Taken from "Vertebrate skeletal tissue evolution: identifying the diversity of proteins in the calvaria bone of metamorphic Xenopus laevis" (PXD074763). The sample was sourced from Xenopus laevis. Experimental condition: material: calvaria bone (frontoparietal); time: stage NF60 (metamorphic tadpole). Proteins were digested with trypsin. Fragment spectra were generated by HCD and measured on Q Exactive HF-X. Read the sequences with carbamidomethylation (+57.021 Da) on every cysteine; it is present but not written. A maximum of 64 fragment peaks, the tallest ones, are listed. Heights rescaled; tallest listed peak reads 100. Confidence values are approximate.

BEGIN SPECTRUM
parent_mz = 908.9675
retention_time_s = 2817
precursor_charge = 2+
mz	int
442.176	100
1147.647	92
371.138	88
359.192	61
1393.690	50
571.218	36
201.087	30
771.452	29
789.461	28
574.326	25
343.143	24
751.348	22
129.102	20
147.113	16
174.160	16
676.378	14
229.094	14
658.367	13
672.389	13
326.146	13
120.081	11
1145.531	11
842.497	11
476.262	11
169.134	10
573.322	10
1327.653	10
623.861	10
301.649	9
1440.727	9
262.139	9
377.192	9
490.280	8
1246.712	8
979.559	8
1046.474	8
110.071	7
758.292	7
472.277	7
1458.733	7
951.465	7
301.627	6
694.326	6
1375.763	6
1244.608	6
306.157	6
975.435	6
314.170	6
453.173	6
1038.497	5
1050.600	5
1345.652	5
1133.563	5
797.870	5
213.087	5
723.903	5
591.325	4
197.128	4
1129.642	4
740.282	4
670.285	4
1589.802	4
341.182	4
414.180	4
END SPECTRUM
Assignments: [(147.113, "y1"), (262.139, "y2"), (359.192, "y3"), (472.277, "y4"), (573.322, "y5"), (672.389, "y6"), (771.452, "y7"), (842.497, "y8"), (979.559, "y9"), (490.280, "y9(2+)"), (1050.600, "y10"), (1147.647, "y11"), (574.326, "y11(2+)"), (1246.712, "y12"), (623.861, "y12(2+)"), (1375.763, "y13"), (723.903, "y14(2+)"), (371.138, "b3"), (442.176, "b4"), (571.218, "b5"), (670.285, "b6"), (975.435, "b9"), (1046.474, "b10"), (1145.531, "b11"), (1244.608, "b12"), (1345.652, "b13"), (1458.733, "b14"), (129.102, "y1-H2O"), (341.182, "y3-H2O"), (1129.642, "y11-H2O"), (1327.653, "b13-H2O"), (1440.727, "b14-H2O"), (343.143, "a3"), (414.180, "a4"), (169.134, "int(VP-CO)"), (197.128, "int(VP)"), (201.087, "int(AE)"), (213.087, "int(PD)"), (306.157, "int(PAH)"), (314.170, "int(LAE)"), (377.192, "int(PAHA)"), (476.262, "int(PAHAV)"), (110.071, "imm. H")]
Matches:
  CN(-nh3)LAEVPAHAVVTLPDK: 0.75
Precursor neutral mass: 1815.920 Da